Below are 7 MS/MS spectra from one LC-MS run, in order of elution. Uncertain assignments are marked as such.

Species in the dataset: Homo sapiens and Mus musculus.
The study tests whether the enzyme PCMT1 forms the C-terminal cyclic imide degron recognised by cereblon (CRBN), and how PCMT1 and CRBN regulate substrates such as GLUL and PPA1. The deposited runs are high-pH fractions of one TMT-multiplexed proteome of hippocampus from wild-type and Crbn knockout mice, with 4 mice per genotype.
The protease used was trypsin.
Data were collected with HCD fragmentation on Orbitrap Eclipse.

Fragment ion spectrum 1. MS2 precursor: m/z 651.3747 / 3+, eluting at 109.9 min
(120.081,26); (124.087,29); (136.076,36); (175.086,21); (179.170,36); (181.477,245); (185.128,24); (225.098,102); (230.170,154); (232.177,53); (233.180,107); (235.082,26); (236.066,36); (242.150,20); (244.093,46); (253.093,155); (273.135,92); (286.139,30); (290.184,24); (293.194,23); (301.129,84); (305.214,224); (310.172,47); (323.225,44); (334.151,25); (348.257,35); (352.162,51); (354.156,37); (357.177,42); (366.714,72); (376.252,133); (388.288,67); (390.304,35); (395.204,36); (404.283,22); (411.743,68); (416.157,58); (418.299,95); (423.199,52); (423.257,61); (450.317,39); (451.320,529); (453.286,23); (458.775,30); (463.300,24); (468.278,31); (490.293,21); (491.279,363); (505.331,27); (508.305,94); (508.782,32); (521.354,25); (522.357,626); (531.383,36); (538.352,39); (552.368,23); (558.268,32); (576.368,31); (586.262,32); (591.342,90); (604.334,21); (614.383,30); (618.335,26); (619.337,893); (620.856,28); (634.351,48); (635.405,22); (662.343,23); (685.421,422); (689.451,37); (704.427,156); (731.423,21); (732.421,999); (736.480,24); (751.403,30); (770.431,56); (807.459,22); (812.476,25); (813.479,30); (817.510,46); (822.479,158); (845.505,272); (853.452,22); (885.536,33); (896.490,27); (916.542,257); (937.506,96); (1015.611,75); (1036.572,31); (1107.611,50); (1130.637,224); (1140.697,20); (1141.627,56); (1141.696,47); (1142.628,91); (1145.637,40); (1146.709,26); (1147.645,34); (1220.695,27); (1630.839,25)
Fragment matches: y1 +K(+304.21) = 451.32, y2 +A = 522.36, y3 +Y = 685.42, y4 +H = 822.48, y4++ = 411.74, y5 +D = 937.51, y6 +V = 1036.57, y7 +A = 1107.61, y8 +I = 1220.70, y10++ +QL = 731.42, b1 +(+304.21)-A = 376.25, b2 +D = 491.28, b3 +Q = 619.34, b4 +L = 732.42, b5 +I = 845.51, b6 +A = 916.54, b7 +V = 1015.61, b8 +D = 1130.64, b9++ +H = 634.35, b11++ +YA = 751.40, y2-NH3 = 505.33, a1 = 348.26, a3 = 591.34, a4 = 704.43, a5 = 817.51, internal IA = 185.13, internal DH-CO = 225.10, internal QL = 242.15, internal DQ = 244.09, internal DH = 253.09, internal HY-CO = 273.14, internal AVD = 286.14, internal HY = 301.13, internal VDH = 352.16, internal DQL = 357.18, internal DHY = 416.16, internal AVDH = 423.20, immonium Y = 136.08, cleaved tag = 305.21
Proposed peptides:
1. (+304.21)-ADQLIAVDHYAK(+304.21): near certain
PTMs: a TMTpro tag on the N-terminus and a TMTpro tag on K12
Elemental formula: C76[13C]14H144N18[15N]4O25
Calculated monoisotopic mass: 1951.1024 Da
Matched intensity: 72%
Bonds covered: 11 of 11
Protein match: Spectrin alpha chain, non-erythrocytic 1 (Sptan1, P16546)

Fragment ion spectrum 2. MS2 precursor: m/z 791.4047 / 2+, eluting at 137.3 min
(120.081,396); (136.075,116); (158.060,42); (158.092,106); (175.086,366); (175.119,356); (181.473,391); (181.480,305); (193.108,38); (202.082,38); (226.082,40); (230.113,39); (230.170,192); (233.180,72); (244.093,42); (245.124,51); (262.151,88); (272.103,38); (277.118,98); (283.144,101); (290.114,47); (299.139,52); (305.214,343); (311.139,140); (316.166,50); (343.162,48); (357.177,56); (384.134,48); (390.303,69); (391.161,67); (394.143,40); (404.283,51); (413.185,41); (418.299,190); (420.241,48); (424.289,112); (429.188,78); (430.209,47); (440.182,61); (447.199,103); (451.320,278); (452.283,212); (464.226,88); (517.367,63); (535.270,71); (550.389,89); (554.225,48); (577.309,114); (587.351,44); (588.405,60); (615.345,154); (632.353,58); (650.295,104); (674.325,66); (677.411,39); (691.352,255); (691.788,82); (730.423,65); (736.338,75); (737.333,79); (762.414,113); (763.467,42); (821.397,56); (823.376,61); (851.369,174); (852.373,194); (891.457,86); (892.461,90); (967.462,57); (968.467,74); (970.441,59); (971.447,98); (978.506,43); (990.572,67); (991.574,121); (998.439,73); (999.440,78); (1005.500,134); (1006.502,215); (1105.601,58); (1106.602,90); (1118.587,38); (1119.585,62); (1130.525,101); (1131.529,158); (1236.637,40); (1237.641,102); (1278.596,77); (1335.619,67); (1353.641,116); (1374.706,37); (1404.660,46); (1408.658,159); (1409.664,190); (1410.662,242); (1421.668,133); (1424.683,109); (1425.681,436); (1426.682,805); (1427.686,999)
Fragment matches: y1 +R = 175.12, y2 +S = 262.15, y3 +W(+15.99) = 464.23, y4 +L = 577.31, y5 +N = 691.35, y7 +FE = 967.46, y8 +Y = 1130.53, b1 +(+304.21)-F = 452.28, b2 +Y = 615.35, b3 +F = 762.41, b4 +E = 891.46, b5 +N = 1005.50, b6 +L = 1118.59, y1-NH3 = 158.09, y2-NH3 = 245.12, y3-NH3 = 447.20, y5-NH3 = 674.33, a1 = 424.29, a2 = 587.35, internal ENL = 357.18, internal FEN = 391.16, internal NLW(+15.99) = 430.21, internal YFE = 440.18, internal YFEN = 554.23, immonium F = 120.08, immonium Y = 136.08, cleaved tag = 305.21, b4 M+1 = 892.46
Proposed peptides:
1. (+304.21)-FYFENLW(+15.99)SR: very likely
PTMs: a TMTpro tag on the N-terminus and oxidation on W7
Elemental formula: C70[13C]7H105N15[15N]2O19
Calculated monoisotopic mass: 1580.7948 Da
Matched intensity: 28%
Bonds covered: 8 of 8

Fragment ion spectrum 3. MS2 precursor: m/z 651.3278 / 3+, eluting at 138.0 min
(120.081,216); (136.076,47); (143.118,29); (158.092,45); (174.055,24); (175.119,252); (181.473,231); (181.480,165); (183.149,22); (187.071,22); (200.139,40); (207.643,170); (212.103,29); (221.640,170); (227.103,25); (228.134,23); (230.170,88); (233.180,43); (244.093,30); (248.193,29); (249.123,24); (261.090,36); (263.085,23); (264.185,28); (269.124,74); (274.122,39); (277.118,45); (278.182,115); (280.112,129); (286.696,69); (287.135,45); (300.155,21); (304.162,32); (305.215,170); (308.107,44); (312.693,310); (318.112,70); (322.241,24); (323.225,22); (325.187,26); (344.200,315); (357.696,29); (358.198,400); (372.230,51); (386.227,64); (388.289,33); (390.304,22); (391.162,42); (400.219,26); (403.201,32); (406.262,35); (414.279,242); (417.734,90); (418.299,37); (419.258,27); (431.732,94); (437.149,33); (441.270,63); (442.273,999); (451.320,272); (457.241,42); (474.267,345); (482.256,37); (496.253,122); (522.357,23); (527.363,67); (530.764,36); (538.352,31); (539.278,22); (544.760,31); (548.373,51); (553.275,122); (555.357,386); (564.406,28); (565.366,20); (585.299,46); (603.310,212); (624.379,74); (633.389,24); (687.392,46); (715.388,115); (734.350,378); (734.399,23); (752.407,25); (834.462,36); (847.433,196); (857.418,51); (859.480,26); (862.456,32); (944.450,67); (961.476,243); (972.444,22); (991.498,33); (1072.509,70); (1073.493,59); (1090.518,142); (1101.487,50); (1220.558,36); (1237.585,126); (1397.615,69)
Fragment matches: y1 +R = 175.12, y2 +E = 304.16, y4 +GI = 474.27, y5 +E = 603.31, y6 +M = 734.35, y7 +L = 847.43, y8 +N = 961.48, y9 +E = 1090.52, y10 +F = 1237.59, y11 +C(+57.02) = 1397.62, b1 +(+304.21)-H = 442.27, b1++ = 221.64, b2 +L = 555.36, b2++ = 278.18, b3 +C(+57.02) = 715.39, b3++ = 358.20, b4 +F = 862.46, b4++ = 431.73, b5 +E = 991.50, b5++ = 496.25, b6++ +N = 553.28, y1-NH3 = 158.09, y2-NH3 = 287.14, y3-NH3 = 400.22, y4-NH3 = 457.24, y5-H2O = 585.30, y8-NH3 = 944.45, y9-H2O = 1072.51, y9-NH3 = 1073.49, y10-NH3 = 1220.56, b6-NH3++ = 544.76, a1 = 414.28, a2 = 527.36, a3 = 687.39, a4 = 834.46, internal EG = 187.07, internal NL-CO = 200.14, internal NL = 228.13, internal EN = 244.09, internal FE-CO = 249.12, internal ME = 261.09, internal LC(+57.02) = 274.12, internal FE = 277.12, internal C(+57.02)F-CO = 280.11, internal EGI = 300.16, internal C(+57.02)F = 308.11, internal MEG = 318.11, internal FEN = 391.16, internal C(+57.02)FE = 437.15, immonium F = 120.08, cleaved tag = 305.22
Proposed peptides:
1. (+304.21)-HLC(+57.02)FENLMEGIER: near certain
PTMs: a TMTpro tag on the N-terminus and carbamidomethylation on C3
Elemental formula: C78[13C]7H135N21[15N]2O25S2
Calculated monoisotopic mass: 1950.9616 Da
Matched intensity: 68%
Bonds covered: 11 of 12

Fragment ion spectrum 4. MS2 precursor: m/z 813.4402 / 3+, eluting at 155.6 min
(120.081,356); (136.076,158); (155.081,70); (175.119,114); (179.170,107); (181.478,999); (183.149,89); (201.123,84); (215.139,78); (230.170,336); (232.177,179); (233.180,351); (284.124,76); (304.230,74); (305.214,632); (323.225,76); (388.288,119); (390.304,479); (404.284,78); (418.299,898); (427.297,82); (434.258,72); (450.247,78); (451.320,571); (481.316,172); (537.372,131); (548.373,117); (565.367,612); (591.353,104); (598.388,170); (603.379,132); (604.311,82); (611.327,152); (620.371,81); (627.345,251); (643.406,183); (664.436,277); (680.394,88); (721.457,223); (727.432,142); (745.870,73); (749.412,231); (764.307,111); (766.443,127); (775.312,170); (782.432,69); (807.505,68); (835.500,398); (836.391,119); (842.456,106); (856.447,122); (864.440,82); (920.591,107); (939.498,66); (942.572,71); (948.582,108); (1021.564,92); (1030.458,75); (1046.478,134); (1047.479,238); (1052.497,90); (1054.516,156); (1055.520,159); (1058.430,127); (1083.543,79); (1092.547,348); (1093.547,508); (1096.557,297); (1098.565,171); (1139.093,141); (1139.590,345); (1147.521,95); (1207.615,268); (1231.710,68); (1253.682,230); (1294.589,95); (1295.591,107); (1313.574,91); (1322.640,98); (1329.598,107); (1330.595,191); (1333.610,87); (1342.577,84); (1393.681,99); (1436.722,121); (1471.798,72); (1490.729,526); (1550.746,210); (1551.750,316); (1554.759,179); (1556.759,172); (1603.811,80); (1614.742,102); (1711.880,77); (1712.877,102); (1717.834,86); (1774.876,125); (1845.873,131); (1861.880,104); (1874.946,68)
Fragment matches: none
Proposed peptides: no reliable match

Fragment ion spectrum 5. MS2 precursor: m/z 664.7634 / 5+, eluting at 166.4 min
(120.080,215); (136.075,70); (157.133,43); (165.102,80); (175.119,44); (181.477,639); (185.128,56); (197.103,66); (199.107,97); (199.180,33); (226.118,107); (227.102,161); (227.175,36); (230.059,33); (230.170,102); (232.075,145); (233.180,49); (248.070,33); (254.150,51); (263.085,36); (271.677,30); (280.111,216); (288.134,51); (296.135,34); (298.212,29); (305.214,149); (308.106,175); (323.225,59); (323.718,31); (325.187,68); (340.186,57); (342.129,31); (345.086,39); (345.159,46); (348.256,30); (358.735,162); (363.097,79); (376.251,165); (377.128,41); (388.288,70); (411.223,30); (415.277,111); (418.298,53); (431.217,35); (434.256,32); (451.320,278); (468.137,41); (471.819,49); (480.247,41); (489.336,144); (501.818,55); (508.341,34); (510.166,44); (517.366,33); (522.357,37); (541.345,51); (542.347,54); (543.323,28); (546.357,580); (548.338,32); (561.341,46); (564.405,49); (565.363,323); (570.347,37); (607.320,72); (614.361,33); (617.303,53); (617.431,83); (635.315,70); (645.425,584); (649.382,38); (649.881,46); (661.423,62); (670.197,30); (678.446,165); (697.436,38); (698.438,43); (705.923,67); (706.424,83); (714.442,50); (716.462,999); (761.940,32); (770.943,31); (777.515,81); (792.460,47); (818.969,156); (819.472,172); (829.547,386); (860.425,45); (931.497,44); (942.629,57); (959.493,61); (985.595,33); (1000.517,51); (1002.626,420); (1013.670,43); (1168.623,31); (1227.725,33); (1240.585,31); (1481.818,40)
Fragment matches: y1 +K(+304.21) = 451.32, y2 +N = 565.36, y3 +L = 678.45, y4 +V = 777.52, y6 +PQ = 1002.63, y6++ = 501.82, y7++ +H = 570.35, y9++ +AS = 649.38, y10++ +L = 705.92, y12++ +PE = 818.97, b1 +(+304.21)-A = 376.25, b2 +L = 489.34, b3 +G = 546.36, b4 +V = 645.43, b5 +A = 716.46, b6 +L = 829.55, b7 +L = 942.63, b8 +A = 1013.67, y2-NH3 = 548.34, y3-NH3 = 661.42, y6-NH3 = 985.60, a1 = 348.26, a4 = 617.43, internal AL-CO = 157.13, internal AL = 185.13, internal PE-CO = 199.11, internal LL-CO = 199.18, internal PQ = 226.12, internal PE = 227.10, internal LL = 227.18, internal C(+57.02)S-H2O = 230.06, internal AC(+57.02) = 232.08, internal C(+57.02)S = 248.07, internal C(+57.02)F-CO = 280.11, internal ASH = 296.14, internal ALL = 298.21, internal C(+57.02)F = 308.11, internal PQV = 325.19, internal PEL = 340.19, internal DPE = 342.13, internal C(+57.02)SD-H2O = 345.09, internal LAC(+57.02) = 345.16, internal C(+57.02)SD = 363.10, internal PELA = 411.22, internal C(+57.02)FC(+57.02) = 468.14, internal FC(+57.02)SD = 510.17, internal PELASH = 635.32, immonium F = 120.08, cleaved tag = 305.21, y9++ M+1 = 649.88, y10++ M+1 = 706.42, y12++ M+1 = 819.47
Proposed peptides:
1. (+304.21)-ALGVALLAC(+57.02)FC(+57.02)SDPELASHPQVLNK(+304.21) picked at isotope +1: near certain
PTMs: a TMTpro tag on the N-terminus, carbamidomethylation on C9, carbamidomethylation on C11 and a TMTpro tag on K25
Elemental formula: C135[13C]14H242N34[15N]4O42S2
Calculated monoisotopic mass: 3317.7761 Da
Matched intensity: 71%
Bonds covered: 17 of 24
Protein match: Neurochondrin (Ncdn, Q9Z0E0)

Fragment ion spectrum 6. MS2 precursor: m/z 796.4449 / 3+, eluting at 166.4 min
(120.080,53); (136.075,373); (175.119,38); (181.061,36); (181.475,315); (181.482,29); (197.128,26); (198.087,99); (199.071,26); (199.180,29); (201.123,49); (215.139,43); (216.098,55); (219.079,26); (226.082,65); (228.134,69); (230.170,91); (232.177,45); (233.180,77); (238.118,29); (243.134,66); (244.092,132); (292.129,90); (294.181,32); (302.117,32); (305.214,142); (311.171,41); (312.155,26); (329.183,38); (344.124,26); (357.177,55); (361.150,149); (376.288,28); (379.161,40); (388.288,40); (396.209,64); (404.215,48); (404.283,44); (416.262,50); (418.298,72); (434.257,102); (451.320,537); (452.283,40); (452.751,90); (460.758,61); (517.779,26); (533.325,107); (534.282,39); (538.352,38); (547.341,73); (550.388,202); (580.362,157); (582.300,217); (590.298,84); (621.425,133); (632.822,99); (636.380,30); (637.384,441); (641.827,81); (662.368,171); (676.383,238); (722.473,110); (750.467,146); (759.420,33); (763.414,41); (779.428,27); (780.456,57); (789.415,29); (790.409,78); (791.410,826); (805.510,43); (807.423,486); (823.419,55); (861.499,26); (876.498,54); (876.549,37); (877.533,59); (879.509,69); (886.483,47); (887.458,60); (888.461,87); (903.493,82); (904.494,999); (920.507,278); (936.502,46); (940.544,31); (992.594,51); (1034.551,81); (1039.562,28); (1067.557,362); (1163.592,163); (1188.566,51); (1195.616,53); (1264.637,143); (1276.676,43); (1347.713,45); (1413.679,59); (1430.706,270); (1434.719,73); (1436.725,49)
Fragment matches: y1 +K(+304.21) = 451.32, y2 +E = 580.36, y3 +G = 637.38, y4 +L = 750.47, y5 +E = 879.51, y6 +L = 992.59, b1 +(+304.21)-Q(+0.98) = 434.26, b2 +V = 533.33, b3 +E = 662.37, b4 +E = 791.41, b5 +L = 904.49, b6 +Y = 1067.56, b7 +Q = 1195.62, y5-H2O = 861.50, b5-H2O = 886.48, b8-H2O = 1264.64, a4 = 763.41, a5 = 876.50, a6 = 1039.56, internal QS-H2O = 198.09, internal SL = 201.12, internal EL-CO = 215.14, internal QS = 216.10, internal EL = 243.13, internal YQ = 292.13, internal QSL-H2O = 311.17, internal QSL = 329.18, internal YQS-H2O = 361.15, internal YQS = 379.16, immonium Y = 136.08, cleaved tag = 305.21
Proposed peptides:
1. (+304.21)-Q(+0.98)VEELYQSLLELGEK(+304.21): near certain
PTMs: a TMTpro tag on the N-terminus, deamidation on Q1 and a TMTpro tag on K15
Elemental formula: C95[13C]14H177N19[15N]4O35
Calculated monoisotopic mass: 2386.3129 Da
Matched intensity: 50%
Bonds covered: 13 of 14
Protein match: Spectrin alpha chain, non-erythrocytic 1 (Sptan1, P16546)

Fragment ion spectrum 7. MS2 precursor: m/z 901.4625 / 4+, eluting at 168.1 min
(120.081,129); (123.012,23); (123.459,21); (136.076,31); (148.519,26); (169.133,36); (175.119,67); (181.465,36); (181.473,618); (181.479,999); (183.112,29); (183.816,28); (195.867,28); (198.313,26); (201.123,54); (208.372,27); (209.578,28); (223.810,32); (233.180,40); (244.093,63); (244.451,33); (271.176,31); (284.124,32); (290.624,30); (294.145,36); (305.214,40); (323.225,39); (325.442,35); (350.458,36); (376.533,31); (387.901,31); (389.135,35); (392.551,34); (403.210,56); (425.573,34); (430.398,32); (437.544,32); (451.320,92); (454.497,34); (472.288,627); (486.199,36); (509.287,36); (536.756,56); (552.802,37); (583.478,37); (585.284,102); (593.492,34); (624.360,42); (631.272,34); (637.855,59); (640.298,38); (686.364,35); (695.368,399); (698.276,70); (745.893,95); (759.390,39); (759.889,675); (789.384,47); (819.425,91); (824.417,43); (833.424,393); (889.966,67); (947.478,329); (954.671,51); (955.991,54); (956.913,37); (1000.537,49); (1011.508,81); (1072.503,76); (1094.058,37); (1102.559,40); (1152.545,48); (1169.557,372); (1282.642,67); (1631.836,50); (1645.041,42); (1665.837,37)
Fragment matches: y1 +R = 175.12, y4 +PSI = 472.29, y6 +W(+15.99)D = 789.38, y9 +PGE = 1072.50, y9++ = 536.76, y10 +P = 1169.56, y10++ = 585.28, y11 +L = 1282.64, b4++ = 403.21, b6++ +LV = 509.29, b7++ +S = 552.80, b9++ +GI = 637.86, b10++ +D = 695.37, b11++ +E = 759.89, b12 +F = 1665.84, b12++ = 833.42, b13++ +L = 889.97, b14++ +D = 947.48, b15++ +Q = 1011.51, y2-NH3 = 271.18, b6-NH3 = 1000.54, b10-H2O++ = 686.36, b12-H2O++ = 824.42, b17-H2O++ = 1102.56, internal VT-H2O = 183.11, internal VT = 201.12, internal DQ = 244.09, internal PGE = 284.12, internal PGEW(+15.99) = 486.20, internal PPGEW(+15.99)D = 698.28, immonium F = 120.08, cleaved tag = 305.21
Proposed peptides:
1. (+304.21)-DRNDLVSGIDEFLDQVTVLPPGEW(+15.99)DPSIR: toss-up
2. (+304.21)-DRNDLVSGIDEFLDQVTVLPP(+15.99)GEWDPSIR: long shot
The fragments leave the site open.